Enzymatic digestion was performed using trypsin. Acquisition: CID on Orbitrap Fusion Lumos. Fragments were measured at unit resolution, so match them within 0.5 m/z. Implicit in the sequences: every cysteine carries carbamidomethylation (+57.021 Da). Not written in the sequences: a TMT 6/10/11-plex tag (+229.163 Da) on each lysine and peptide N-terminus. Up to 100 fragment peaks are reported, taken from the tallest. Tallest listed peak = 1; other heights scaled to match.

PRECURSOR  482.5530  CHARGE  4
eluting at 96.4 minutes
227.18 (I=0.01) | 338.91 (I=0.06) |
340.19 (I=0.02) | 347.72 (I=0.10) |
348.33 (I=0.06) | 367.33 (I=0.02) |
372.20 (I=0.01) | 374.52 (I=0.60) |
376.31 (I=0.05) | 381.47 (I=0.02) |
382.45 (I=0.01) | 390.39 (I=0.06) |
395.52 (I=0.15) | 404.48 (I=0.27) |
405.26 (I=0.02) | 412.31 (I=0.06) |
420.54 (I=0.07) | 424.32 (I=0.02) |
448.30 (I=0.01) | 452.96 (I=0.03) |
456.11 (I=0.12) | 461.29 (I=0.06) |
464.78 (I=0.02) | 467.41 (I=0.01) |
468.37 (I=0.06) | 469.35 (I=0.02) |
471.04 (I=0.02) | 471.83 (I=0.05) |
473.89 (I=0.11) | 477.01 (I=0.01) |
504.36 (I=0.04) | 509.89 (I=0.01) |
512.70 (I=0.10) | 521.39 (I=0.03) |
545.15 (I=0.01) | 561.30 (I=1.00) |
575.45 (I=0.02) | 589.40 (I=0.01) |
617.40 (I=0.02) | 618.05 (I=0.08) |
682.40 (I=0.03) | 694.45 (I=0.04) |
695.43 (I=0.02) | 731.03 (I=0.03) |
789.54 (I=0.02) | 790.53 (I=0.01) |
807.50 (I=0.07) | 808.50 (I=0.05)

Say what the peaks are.
376.31 [y1 +K], 420.54 [y5++], 456.11 [y6++ +A], 512.70 [y7++ +L], 561.30 [y8++ +P], 374.52 [y8+++], 617.40 [y9++ +L], 468.37 [b2 +HT], 694.45 [b4 +PE], 347.72 [b4++], 807.50 [b5 +L], 404.48 [b5++], 452.96 [b6++ +P], 395.52 [b5-H2O++], 469.35 [b2 M+1], 695.43 [b4 M+1]

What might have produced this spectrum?
HTPELPLAPRPLK
ID confidence: confident, 99%

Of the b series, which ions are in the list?
b2, b4, b5 and b6.